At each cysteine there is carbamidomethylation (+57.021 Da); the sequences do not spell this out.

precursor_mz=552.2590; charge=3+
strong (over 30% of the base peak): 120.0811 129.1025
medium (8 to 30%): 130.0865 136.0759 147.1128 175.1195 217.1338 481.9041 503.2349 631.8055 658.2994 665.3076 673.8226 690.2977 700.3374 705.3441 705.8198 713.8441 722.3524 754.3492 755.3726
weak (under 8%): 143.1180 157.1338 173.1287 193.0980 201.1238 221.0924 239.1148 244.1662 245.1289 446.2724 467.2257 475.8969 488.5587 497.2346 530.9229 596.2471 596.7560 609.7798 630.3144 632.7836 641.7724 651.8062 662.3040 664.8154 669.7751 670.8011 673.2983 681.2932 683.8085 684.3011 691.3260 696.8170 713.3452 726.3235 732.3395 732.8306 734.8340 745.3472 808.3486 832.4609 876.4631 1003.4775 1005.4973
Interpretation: FPSLLTHNENM[+15.9949]VAK, carrying a calcium ion in place of two protons (+37.947 Da) at an undetermined site
Probability correct: 0.40
Alternatives: something else (confidence 0.60)
Measured neutral mass: 1653.755 Da
Ion assignments: 120.08 (F immonium), 129.10 (y1-H2O), 130.09 (y1-NH3), 147.11 (y1), 201.12 (y2-NH3), 217.13 (a2), 245.13 (b2), 503.23 (y13+++), 530.92 (p-CH4SO+++), 596.76 (y10-H2O++), 662.30 (y11++), 669.78 (b11++), 673.82 (y12-CH4SO++), 696.82 (y12-H2O++), 705.82 (y12++), 722.35 (y13-CH4SO++), 745.35 (y13-H2O++), 754.35 (y13++)

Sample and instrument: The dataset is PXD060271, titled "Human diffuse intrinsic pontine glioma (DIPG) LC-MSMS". Sample species: Homo sapiens. Recorded for this sample: material: cells; extract: anti-Flag immunoprecipitation. Digested with trypsin. Instrument: Q Exactive HF; fragmentation: HCD.